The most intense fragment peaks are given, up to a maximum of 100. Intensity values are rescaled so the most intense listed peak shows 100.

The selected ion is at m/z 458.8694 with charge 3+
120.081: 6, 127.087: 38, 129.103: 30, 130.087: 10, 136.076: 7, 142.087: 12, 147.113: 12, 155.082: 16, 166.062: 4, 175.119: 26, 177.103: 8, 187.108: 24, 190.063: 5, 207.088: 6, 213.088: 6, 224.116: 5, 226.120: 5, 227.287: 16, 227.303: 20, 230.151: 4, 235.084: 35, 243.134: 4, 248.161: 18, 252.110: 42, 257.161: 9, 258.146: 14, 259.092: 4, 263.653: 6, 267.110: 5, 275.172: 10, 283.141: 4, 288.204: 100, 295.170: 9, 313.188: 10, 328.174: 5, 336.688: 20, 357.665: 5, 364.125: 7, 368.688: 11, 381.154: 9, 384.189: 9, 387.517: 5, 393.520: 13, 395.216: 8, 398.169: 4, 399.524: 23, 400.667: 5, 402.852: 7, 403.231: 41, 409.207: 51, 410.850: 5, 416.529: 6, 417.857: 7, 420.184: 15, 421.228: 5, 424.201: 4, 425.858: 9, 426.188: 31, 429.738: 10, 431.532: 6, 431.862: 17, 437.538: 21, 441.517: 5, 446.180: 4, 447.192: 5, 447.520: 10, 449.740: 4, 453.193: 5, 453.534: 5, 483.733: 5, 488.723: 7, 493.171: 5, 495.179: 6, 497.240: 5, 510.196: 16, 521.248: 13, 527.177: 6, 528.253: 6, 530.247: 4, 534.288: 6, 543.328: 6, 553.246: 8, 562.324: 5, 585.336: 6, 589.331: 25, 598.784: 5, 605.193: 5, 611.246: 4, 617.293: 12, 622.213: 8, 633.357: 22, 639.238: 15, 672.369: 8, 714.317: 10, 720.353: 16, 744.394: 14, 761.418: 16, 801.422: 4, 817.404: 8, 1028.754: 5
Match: NHEEEM(+15.99)K(+58.01)DLR, probability 0.75
Precursor neutral mass: 1373.586 Da
What each peak is: 175.119 = y(1) +R, 288.204 = y(2) +L, 403.231 = y(3) +D, 589.331 = y(4) +K(+58.01), 295.170 = y(4)^2, 368.688 = y(5)^2 +M(+15.99), 252.110 = b(2) +NH, 381.154 = b(3) +E, 510.196 = b(4) +E, 639.238 = b(5) +E, 672.369 = y(5)-CH4SO, 336.688 = y(5)-CH4SO^2, 424.201 = y(6)-H2O^2, 488.723 = y(7)-H2O^2, 553.246 = y(8)-H2O^2, 235.084 = b(2)-NH3, 364.125 = b(3)-NH3, 493.171 = b(4)-NH3, 622.213 = b(5)-NH3, 224.116 = a(2), 611.246 = a(5), 437.538 = parent-CH4SO^3, 453.193 = parent-NH3^3

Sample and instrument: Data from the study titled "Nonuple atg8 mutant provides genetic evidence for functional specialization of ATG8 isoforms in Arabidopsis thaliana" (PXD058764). Organism(s): Arabidopsis thaliana. Proteolysis was carried out with trypsin. Fragment spectra were generated by HCD and measured on Orbitrap Exploris 480.